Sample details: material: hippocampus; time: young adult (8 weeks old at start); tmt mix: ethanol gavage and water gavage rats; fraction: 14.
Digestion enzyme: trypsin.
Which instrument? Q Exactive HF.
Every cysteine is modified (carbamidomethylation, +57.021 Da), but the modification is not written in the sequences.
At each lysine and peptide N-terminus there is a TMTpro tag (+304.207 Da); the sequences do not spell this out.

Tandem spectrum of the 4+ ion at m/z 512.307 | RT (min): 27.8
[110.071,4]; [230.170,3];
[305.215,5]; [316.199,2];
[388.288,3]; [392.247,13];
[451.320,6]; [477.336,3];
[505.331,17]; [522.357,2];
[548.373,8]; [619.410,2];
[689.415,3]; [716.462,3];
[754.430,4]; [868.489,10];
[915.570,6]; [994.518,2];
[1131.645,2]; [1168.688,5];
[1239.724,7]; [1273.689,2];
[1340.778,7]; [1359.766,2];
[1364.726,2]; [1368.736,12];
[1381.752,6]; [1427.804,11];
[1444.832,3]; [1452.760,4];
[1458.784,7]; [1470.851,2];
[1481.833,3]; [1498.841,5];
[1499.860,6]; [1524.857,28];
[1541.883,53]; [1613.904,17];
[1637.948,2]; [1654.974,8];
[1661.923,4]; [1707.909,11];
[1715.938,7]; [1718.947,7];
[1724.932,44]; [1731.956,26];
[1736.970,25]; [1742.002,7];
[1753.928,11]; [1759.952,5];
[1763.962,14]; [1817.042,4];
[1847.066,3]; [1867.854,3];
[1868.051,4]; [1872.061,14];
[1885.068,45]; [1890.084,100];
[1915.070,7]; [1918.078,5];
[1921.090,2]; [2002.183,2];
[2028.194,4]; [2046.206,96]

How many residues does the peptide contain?
13 residues in total.

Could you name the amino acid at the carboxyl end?
Lysine, written K.

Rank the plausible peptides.
SIPSTANRPNRPK
Confidence: 99%

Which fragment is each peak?
305.215 -> cleaved tag; 392.247 -> b1; 451.320 -> y1; 477.336 -> a2; 505.331 -> b2; 548.373 -> y2; 689.415 -> b4; 915.570 -> y5; 1131.645 -> b8; 1168.688 -> y7-NH3; 1239.724 -> y8-NH3; 1340.778 -> y9-NH3; 1427.804 -> y10-NH3; 1444.832 -> y10; 1470.851 -> a11; 1498.841 -> b11; 1524.857 -> y11-NH3; 1541.883 -> y11; 1637.948 -> y12-NH3; 1654.974 -> y12; 2046.206 -> precursor

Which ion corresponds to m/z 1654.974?
m/z 1654.974 is y12: the last 12 residues (IPSTANRPNRPK), charge 1+.

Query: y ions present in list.
y1, y2, y5, y10, y11 and y12.